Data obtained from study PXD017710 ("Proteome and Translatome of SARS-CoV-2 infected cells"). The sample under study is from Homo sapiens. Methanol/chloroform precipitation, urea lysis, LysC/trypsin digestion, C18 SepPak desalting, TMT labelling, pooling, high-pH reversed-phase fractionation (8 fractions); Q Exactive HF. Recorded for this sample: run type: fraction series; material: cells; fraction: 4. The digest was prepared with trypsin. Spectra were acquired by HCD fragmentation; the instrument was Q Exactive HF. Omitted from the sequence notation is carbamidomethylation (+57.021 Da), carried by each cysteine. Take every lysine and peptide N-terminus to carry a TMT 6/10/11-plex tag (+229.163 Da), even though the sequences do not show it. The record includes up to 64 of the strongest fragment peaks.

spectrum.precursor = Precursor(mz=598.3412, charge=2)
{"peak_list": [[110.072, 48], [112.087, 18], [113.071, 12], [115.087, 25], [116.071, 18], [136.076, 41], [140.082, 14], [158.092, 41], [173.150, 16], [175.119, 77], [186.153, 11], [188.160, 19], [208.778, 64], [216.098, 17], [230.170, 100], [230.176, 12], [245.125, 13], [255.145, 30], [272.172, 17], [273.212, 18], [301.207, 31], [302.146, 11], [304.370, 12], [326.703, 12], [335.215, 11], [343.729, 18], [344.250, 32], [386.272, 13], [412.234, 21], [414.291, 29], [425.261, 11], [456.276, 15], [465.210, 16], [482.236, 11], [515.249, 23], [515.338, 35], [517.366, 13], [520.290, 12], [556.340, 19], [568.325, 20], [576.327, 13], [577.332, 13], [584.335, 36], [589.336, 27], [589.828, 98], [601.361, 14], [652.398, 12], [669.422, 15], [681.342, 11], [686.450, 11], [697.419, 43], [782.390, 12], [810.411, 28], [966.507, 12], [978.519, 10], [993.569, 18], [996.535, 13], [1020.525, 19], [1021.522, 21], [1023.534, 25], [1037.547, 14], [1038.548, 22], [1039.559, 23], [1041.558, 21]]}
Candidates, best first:
- ALTHNGTPR [90%]
Mods: only the fixed ones
Precursor mass error: +0.5 ppm
Intensity explained: 42%
Cleavages seen: 7 of 8
Source protein: Ras-related GTP-binding protein C (RRAGC, Q9HB90)
Location: 388-396
Taxon: Homo sapiens
Stretches of unproven order: N5-G6
Ions assigned: 110.072 Imm-H, 112.087 Imm-R-NH3, 158.092 y1-NH3, 175.119 y1, 230.170 whole tag, 255.145 y2-NH3, 272.172 y2, 273.212 a1, 301.207 b1, 326.703 b4^2+, 412.234 b6^2+, 414.291 b2, 515.338 b3, 589.336 p-H2O^2+, 589.828 p-NH3^2+, 652.398 b4, 681.342 y6, 782.390 y7